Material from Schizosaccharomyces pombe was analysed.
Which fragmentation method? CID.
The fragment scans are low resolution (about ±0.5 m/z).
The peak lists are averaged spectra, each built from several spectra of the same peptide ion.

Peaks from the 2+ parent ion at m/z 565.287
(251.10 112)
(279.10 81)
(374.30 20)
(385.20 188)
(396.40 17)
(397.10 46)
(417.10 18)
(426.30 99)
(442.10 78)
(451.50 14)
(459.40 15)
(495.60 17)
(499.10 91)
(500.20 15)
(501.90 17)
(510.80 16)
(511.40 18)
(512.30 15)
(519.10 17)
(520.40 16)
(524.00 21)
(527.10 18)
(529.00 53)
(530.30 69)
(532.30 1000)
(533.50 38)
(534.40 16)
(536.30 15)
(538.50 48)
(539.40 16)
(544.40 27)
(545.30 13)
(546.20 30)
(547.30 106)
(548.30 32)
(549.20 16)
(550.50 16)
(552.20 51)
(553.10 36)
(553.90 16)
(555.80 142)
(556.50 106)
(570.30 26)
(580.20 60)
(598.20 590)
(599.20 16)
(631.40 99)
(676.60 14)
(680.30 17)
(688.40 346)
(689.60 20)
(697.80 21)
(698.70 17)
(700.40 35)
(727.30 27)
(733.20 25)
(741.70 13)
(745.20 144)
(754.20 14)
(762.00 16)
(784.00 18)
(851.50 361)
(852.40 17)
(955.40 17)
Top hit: DYYGVFPLR 99%
Elemental formula: C55H76N12O14
Calculated monoisotopic mass: 1128.5604 Da
Bond coverage: 5 of 8
Residues the ladder does not order: D1-Y2, P7-R9
Fragment matches: 385.20 [y3], 532.30 [y4], 631.40 [y5], 688.40 [y6], 851.50 [y7], 426.30 [y7++], 279.10 [b2], 442.10 [b3], 499.10 [b4], 598.20 [b5], 745.20 [b6], 580.20 [b5-H2O], 727.30 [b6-H2O], 251.10 [a2], 570.30 [a5], 556.50 [precursor-H2O++], 500.20 [b4 isotope], 599.20 [b5 isotope], 689.60 [y6 isotope], 852.40 [y7 isotope]